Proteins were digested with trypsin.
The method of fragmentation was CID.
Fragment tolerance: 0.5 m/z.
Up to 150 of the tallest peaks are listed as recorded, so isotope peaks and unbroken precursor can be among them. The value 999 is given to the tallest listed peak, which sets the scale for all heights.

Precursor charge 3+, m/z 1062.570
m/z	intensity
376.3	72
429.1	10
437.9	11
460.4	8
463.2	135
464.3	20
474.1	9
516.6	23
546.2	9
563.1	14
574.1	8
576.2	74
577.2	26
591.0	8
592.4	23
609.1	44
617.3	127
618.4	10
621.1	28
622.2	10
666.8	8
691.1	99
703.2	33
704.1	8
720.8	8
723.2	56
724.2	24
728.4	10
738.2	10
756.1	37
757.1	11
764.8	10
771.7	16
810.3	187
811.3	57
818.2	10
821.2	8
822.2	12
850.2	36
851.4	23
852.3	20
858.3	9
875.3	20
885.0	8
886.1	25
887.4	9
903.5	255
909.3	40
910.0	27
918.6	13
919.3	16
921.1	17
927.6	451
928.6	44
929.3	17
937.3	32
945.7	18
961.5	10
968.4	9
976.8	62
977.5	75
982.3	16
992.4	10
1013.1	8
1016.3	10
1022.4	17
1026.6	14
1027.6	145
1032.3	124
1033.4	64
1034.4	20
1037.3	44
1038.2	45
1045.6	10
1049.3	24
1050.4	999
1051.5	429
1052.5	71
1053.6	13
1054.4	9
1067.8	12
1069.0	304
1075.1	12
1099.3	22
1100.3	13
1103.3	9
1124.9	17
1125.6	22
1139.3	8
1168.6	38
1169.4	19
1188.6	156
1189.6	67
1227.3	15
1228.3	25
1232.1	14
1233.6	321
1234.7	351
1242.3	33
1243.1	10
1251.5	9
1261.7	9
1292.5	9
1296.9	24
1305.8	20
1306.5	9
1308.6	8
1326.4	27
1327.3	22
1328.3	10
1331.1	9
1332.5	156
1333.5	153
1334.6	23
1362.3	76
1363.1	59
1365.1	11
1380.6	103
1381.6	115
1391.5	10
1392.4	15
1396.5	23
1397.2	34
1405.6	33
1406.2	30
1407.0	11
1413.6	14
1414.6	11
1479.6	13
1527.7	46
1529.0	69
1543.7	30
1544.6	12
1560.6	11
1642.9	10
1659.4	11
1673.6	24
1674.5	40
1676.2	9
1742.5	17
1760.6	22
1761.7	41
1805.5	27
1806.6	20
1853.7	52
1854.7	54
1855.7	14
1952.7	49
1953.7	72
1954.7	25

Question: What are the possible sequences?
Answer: [+229.1629]-SGSLEFSIPGQPNDFFPVQVSFISK[+229.1629] 0.99

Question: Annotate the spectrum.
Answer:
376.3 → y1
463.2 → y2
576.2 → y3
723.2 → y4
810.3 → y5
1233.6 → y9
617.3 → y9++
1380.6 → y10
691.1 → y10++
1527.7 → y11
1853.7 → y14
927.6 → y14++
1069.0 → y17++
1168.6 → y19++
703.2 → b5
850.2 → b6
937.3 → b7
1050.4 → b8
1332.5 → b11
1543.7 → b13
903.5 → b15++
1952.7 → b16
1188.6 → b20++
1362.3 → b23++
1405.6 → b24++
1032.3 → b8-H2O
464.3 → y2 isotope
577.2 → y3 isotope
704.1 → b5 isotope
724.2 → y4 isotope
811.3 → y5 isotope
1033.4 → b8-H2O isotope
1051.5 → b8 isotope
1333.5 → b11 isotope
1544.6 → b13 isotope
1854.7 → y14 isotope
1953.7 → b16 isotope

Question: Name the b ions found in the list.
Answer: b5, b6, b7, b8, b11, b13, b15, b16, b20, b23 and b24.

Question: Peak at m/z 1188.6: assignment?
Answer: The peak at m/z 1188.6 is assigned to b20++, which represents the first 20 residues (SGSLEFSIPGQPNDFFPVQV), charge 2+.

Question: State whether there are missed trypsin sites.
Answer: No missed cleavages.